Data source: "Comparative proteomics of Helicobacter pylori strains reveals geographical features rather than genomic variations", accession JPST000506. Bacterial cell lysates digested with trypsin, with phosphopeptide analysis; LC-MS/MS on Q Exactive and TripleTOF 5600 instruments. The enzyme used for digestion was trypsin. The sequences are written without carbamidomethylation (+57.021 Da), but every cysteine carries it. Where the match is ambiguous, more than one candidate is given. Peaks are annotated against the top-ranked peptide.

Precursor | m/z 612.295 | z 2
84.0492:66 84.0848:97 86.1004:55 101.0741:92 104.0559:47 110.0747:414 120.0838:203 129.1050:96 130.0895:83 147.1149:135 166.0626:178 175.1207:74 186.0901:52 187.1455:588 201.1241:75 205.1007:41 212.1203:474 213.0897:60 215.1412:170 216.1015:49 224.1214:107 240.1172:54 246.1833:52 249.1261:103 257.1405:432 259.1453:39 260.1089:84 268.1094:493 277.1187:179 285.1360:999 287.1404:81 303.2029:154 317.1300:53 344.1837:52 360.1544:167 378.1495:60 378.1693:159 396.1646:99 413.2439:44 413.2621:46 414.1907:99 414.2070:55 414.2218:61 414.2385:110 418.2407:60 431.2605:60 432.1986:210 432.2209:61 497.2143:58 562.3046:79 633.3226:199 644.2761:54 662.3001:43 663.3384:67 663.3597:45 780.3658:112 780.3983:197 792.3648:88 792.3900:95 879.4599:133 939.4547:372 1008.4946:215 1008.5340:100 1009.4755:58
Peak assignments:
b2: 285.1360
a2: 257.1405
y8: 939.4547
b3: 432.1986
int(FET-H2O): 360.1544
int(FET): 378.1693
y3: 303.2029
y1: 147.1149
y4-NH3: 414.2385
b3-H2O: 414.1907
y7: 792.3900
y5: 562.3046
y4: 431.2605
b5-H2O: 644.2761
int(MQG): 317.1300
y2: 246.1833
y6: 663.3597
b5: 662.3001
What it could be:
  FHFETMQGVK | confident
Formula: C56H82N14O15S
Calculated mass: 1222.5805 Da
Matched intensity: 36%
Backbone bonds with an ion: 8 of 9
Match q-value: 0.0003
Source protein: Catalase (katA, Q9ZKX5)
Organism: Helicobacter pylori
Observed mass: 1222.575 Da